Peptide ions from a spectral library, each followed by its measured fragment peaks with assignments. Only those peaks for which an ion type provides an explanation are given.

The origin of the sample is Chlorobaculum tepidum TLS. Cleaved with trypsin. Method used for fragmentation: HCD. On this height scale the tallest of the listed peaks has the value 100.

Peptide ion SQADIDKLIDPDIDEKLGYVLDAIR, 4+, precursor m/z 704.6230
[1391.753,16] [y12]
[1276.725,10] [y11]
[1147.683,16] [y10]
[1099.560,11] [b10]
[1029.560,9] [y18 2+]
[1019.588,64] [y9]
[984.535,5] [b9]
[973.519,13] [y17 2+ iso1]
[973.018,10] [y17 2+]
[916.976,15] [y16 2+ iso1]
[916.475,11] [y16 2+]
[906.504,100] [y8]
[871.451,17] [b8]
[867.465,10] [y23 3+]
[858.961,56] [y15 2+]
[853.437,4] [b8-H2O]
[849.482,17] [y7]
[810.937,8] [y14 2+ iso1]
[810.437,6] [y14 2+]
[752.922,15] [y13 2+]
[698.336,7] [internal-PDIDEK]
[696.380,9] [y12 2+]
[686.420,21] [y6]
[638.867,7] [y11 2+]
[587.351,28] [y5]
[574.347,8] [y10 2+]
[572.977,8] [y15 3+]
[570.241,7] [internal-PDIDE]
[474.267,16] [y4]
[470.298,10] [internal-IDKL]
[441.198,15] [internal-IDPD]
[415.182,6] [internal-ADID]
[402.162,6] [b4]
[359.241,28] [y3]
[357.214,6] [internal-IDK]
[344.145,5] [internal-DID]
[328.114,12] [internal-DPD]
[326.171,5] [internal-IDP]
[300.156,5] [internal-ADI]
[287.135,8] [b3]
[244.129,14] [internal-DK]
[229.118,10] [internal-DI]
[216.098,60] [b2]
[213.087,19] [internal-DP]
[201.123,8] [internal-DI-CO]
[199.071,8] [b2-NH3]
[185.092,6] [internal-DP-CO]
Probability correct: 99%